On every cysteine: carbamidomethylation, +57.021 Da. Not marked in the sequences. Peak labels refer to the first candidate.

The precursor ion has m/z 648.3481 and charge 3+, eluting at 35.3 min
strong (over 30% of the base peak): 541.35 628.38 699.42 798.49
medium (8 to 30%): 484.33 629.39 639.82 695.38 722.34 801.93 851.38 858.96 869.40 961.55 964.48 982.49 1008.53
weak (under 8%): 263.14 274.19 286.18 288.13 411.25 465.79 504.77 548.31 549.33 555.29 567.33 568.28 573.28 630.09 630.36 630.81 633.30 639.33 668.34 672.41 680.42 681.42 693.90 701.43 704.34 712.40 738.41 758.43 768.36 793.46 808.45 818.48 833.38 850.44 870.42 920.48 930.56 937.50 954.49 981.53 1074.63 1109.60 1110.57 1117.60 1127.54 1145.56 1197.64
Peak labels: 274.19: y2 +VR, 484.33: y4 +PL, 541.35: y5 +G, 628.38: y6 +S, 699.42: y7 +A, 798.49: y8 +V, 961.55: y9 +Y, 1074.63: y10 +L, 286.18: b3 +TLA, 722.34: b7, 869.40: b8 +F, 982.49: b9 +L, 1145.56: b10 +Y, 964.48: b9-H2O, 1127.54: b10-H2O, 954.49: a9, 263.14: internal YV
What it could be:
* TLAESYGFLYVASGPLVR: almost certain
Mods: none; Formula: C91H139N21O26; Precursor error: +1.3 ppm; Explained intensity: 60%; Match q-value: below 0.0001; From protein: Lipoyl synthase (lipA, Q1D4N0); Species: Myxococcus xanthus; Order taken from the database: T1-A3, E4-G7, P15-L16, V17-R18

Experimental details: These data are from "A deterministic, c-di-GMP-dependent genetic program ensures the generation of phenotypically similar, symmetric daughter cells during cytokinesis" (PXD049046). Source species: Myxococcus xanthus. Conditions of this sample: material: cells; treatment: biotin 100 µM and cephalexin 35 µg/ml; time: 4 h; medium: 1% CTT liquid medium; extract: streptavidin enrichment of biotinylated proteins, on-bead tryptic digest. Digestion protease: trypsin. Spectra were recorded on Orbitrap Exploris 480 using HCD fragmentation.